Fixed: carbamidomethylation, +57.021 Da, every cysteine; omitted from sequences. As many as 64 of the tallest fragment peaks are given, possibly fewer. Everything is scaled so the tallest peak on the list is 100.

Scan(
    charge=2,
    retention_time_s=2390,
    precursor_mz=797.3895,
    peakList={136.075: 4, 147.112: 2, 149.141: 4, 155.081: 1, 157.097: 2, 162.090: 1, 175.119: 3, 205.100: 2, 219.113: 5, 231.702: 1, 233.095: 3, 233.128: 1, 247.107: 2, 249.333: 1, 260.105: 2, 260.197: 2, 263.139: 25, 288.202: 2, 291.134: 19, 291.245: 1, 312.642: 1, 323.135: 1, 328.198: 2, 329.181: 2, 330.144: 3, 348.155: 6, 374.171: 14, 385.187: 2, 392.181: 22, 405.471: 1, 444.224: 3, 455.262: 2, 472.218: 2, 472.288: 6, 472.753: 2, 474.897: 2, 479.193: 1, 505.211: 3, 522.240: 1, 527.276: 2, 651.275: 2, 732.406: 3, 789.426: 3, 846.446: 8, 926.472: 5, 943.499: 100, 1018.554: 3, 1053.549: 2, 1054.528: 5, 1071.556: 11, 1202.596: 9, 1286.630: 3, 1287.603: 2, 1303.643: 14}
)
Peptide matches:
* [Delta:H(2)C(2)]-TYTMQPGGPYPSLR - moderate, 70%
Fragment matches: 175.119 y1, 288.202 y2, 472.288 y4, 732.406 y6, 789.426 y7, 846.446 y8, 943.499 y9, 1071.556 y10, 1202.596 y11, 1303.643 y12, 291.134 b2, 392.181 b3, 651.275 b5, 455.262 y4-NH3, 926.472 y9-NH3, 1053.549 y10-H2O, 1054.528 y10-NH3, 527.276 y10-H2O++, 1286.630 y12-NH3, 374.171 b3-H2O, 505.211 b4-H2O, 263.139 a2, 155.081 internal PG, 205.100 internal TM-CO, 233.095 internal TM, 260.105 internal MQ, 330.144 internal YPS-H2O, 348.155 internal YPS, 472.218 internal PGGPY, 136.075 Imm-Y

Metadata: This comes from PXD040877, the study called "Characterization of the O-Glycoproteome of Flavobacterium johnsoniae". The analysed material came from Flavobacterium johnsoniae UW101. Recorded for this sample: strain: UW101; extract: SDS-PAGE gel bands, trypsin digest. Digested with trypsin. Instrument used: Orbitrap Fusion Lumos.